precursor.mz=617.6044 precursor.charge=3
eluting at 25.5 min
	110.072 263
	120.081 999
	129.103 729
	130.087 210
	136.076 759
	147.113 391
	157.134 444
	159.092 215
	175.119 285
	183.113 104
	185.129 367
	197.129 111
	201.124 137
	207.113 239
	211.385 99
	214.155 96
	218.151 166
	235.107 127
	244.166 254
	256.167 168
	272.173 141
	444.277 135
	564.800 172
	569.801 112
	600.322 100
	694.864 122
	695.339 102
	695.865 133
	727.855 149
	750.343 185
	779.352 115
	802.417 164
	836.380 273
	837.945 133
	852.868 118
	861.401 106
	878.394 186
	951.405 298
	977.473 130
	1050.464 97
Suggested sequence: FSYNDSKEWEEAM[+15.9949]AK (prob. 60%)
Neutral mass: 1849.791 Da
Peak labels:
- 147.113: y1 +K
- 218.151: y2 +A
- 235.107: b2 +FS
- 129.103: y1-H2O
- 130.087: y1-NH3
- 201.124: y2-NH3
- 207.113: a2
- 120.081: Imm-F
- 136.076: Imm-Y
- 159.092: Imm-W

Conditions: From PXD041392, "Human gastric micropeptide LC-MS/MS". The biological material was derived from Homo sapiens. Digestion enzyme: trypsin. Mass spectrometer: Orbitrap Fusion Lumos. Fragmentation method: HCD.